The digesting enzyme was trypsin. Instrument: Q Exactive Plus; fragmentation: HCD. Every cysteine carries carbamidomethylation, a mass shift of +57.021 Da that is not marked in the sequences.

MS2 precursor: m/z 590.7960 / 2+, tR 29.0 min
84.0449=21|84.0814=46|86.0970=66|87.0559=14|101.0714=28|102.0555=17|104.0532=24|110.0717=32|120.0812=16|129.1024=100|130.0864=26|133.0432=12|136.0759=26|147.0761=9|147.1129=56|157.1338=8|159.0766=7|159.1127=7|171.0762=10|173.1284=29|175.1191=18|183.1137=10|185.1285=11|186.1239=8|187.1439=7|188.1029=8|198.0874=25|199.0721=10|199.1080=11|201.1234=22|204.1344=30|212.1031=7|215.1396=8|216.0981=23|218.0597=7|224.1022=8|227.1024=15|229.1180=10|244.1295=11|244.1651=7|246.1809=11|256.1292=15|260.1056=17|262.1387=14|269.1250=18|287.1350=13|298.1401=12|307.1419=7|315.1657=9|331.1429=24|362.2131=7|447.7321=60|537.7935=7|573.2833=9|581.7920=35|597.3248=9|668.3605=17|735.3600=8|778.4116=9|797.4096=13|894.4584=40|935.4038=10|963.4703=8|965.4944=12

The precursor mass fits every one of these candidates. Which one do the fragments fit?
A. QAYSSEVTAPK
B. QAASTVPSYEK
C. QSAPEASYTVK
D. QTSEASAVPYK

Final answer: C, QSAPEASYTVK. Ion types: b and y; matched: 2 for A, 1 for B, 11 for C and 1 for D.

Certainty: almost certain
Labelled peaks:
- 147.1129: y1 +K
- 246.1809: y2 +V
- 597.3248: y5 +SYT
- 668.3605: y6 +A
- 797.4096: y7 +E
- 894.4584: y8 +P
- 447.7321: y8++
- 965.4944: y9 +A
- 216.0981: b2 +QS
- 287.1350: b3 +A
- 935.4038: b9
- 129.1024: y1-H2O
- 130.0864: y1-NH3
- 198.0874: b2-H2O
- 199.0721: b2-NH3
- 269.1250: b3-H2O
- 101.0714: a1
- 188.1029: a2
- 581.7920: prec-H2O++
- 256.1292: int. SAP
- 298.1401: int. APE
- 84.0449: imm(E-H2O)
- 84.0814: imm(K-NH3)
- 102.0555: imm(E)
- 136.0759: imm(Y)